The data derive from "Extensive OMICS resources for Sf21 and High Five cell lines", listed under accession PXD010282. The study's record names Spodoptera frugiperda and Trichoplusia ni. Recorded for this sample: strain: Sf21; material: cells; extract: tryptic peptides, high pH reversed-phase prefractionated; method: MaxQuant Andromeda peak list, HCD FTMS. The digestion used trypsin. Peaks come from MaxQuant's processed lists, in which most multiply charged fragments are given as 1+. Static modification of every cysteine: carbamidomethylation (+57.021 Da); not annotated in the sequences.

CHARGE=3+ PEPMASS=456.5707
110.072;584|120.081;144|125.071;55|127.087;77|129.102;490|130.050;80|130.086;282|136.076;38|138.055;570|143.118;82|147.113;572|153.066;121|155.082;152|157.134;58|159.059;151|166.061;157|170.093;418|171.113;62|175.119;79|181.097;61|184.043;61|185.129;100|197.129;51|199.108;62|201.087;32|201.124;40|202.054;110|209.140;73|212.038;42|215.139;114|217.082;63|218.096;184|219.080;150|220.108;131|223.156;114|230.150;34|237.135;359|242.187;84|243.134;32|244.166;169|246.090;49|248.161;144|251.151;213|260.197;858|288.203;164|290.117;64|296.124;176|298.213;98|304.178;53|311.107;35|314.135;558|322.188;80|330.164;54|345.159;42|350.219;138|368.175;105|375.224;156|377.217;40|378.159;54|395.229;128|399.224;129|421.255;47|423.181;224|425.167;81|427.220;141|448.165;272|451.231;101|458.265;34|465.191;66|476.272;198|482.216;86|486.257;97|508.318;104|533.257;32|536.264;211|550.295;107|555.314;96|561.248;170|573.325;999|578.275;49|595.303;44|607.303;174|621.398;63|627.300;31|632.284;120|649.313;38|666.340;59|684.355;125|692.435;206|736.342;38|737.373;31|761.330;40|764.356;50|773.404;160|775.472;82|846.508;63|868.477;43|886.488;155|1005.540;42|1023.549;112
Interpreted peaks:
- y_1, 147.113
- y_2, 260.197
- y_3, 375.224
- y_4, 476.272
- y_5, 573.325
- y_7, 773.404
- y_8, 886.488
- y_9, 1023.549
- b_2, 246.090
- b_3, 345.159
- b_4, 482.216
- b_5, 595.303
- b_6, 666.340
- y_1-H2O, 129.102
- y_1-NH3, 130.086
- y_2-H2O, 242.187
- y_4-H2O, 458.265
- y_5-H2O, 555.314
- y_6-H2O, 684.355
- y_8-H2O, 868.477
- y_9-H2O, 1005.540
- b_4-NH3, 465.191
- b_5-NH3, 578.275
- b_6-NH3, 649.313
- a_2, 218.096
- int(PTD-H2O), 296.124
- int(PTD), 314.135
- int(HLA), 322.188
- int(TDL), 330.164
- int(VHL), 350.219
- int(MVH), 368.175
- int(VHLA), 421.255
- int(PTDL), 427.220
- int(HLAE), 451.231
- imm(H), 110.072
Candidate sequences:
* NMVHLAEPTDLK | 99%
Modifications: none; Molecular formula: C59H98N16O19S; Calculated monoisotopic mass: 1366.6915 Da; Mass error: -0.9 ppm; Intensity explained: 49%; Cleavages seen: 10 of 11; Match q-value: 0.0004; Protein's organism: Spodoptera frugiperda; Precursor neutral mass: 1366.690 Da; Residues the ladder does not order: N1-M2